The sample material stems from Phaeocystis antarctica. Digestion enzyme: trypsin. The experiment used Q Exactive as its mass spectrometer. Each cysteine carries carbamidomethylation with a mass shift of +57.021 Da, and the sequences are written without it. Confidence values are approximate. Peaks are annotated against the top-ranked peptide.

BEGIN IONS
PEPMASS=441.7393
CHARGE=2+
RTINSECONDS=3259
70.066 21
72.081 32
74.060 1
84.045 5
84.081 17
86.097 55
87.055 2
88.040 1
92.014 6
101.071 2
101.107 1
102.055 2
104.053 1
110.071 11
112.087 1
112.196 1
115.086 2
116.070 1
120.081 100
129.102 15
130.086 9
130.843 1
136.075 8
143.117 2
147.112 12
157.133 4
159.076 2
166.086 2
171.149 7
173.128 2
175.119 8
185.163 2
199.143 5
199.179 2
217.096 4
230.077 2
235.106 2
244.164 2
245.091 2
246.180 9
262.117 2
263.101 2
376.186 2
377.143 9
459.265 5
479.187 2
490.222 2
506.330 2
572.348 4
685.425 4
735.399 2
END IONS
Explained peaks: 147.112: y1 +K | 246.180: y2 +V | 506.330: y4 +FI | 735.399: y6 +ND | 262.117: b2 +FN | 377.143: b3 +D | 129.102: y1-18 | 130.086: y1-17 | 245.091: b2-17 | 230.077: int. ND | 235.106: int. DF-28 | 263.101: int. DF | 376.186: int. DFI | 72.081: immonium V | 84.081: immonium K-17 | 86.097: immonium L/I | 87.055: immonium N | 88.040: immonium D | 101.107: immonium K | 120.081: immonium F
First choice: FNDFIVK
Certainty: 95%
Modifications: none | Molecular formula: C43H63N9O11 | Calculated monoisotopic mass: 881.4647 Da | Explained intensity: 69% | Backbone bonds with an ion: 5 of 6 | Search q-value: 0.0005 | Species: Phaeocystis antarctica | Observed mass: 881.464 Da | Order not shown by the fragments: F4-I5